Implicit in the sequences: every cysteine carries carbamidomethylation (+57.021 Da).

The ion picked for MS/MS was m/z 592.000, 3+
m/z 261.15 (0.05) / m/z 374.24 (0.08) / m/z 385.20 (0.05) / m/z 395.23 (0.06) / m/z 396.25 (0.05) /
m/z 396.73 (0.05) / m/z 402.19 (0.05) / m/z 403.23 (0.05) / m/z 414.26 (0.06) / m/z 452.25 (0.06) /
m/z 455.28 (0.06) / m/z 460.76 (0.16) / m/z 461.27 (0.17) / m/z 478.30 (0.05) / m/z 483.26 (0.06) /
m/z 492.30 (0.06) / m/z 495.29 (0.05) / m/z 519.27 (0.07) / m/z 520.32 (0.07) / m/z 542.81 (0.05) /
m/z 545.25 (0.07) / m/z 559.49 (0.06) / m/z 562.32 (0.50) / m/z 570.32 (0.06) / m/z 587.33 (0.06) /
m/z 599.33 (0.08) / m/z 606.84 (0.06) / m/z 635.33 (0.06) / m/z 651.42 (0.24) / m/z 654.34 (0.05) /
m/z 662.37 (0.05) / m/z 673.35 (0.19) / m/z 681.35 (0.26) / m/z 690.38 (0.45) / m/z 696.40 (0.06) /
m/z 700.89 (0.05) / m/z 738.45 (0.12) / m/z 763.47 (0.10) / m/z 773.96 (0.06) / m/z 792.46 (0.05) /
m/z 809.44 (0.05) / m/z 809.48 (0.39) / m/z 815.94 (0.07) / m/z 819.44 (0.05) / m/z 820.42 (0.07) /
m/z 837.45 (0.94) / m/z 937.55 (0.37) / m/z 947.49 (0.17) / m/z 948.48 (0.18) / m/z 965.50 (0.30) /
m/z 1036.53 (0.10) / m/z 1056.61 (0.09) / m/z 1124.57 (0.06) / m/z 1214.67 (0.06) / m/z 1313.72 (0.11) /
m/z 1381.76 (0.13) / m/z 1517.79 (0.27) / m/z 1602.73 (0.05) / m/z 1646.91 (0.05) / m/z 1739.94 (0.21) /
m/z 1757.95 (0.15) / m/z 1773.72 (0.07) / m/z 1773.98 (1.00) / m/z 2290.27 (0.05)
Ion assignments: 261.15 y2, 374.24 y3, 396.25 b8-H2O^2, 396.73 b8-NH3^2, 460.76 b9-NH3^2, 461.27 y4, 483.26 y8^2, 520.32 b5-H2O, 542.81 b10^2, 562.32 y5, 606.84 b11^2, 651.42 b6, 673.35 y6-NH3, 690.38 y6, 700.89 b13^2, 738.45 b7, 792.46 b8-NH3, 809.48 b8, 819.44 y7-H2O, 820.42 y7-NH3, 837.45 y7, 937.55 b9, 947.49 y8-H2O, 948.48 y8-NH3, 965.50 y8, 1036.53 y9, 1313.72 b12, 1517.79 y14, 1773.98 parent
ID: KKPPSISAQFQTSLNK
Confidence in the match: 99%
Molecular formula: C79H132N22O24 | Calculated mass: 1772.9785 Da | Intensity explained: 71% | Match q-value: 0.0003 | Protein: Unconventional myosin-IXb (Myo9b, Q9QY06) | Order not fixed by the main ion series: P3-I6, N15-K16

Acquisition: The sample was sourced from Mus musculus. Conditions of this sample: treatment: proximity-dependent biotinylation of Lima1 interactors; extract: anti-biotin antibody enrichment of biotinylated peptides. The peptides come from proteins digested with trypsin. Data were collected on timsTOF Pro. The software merged each recognised isotope cluster into one peak at charge 1.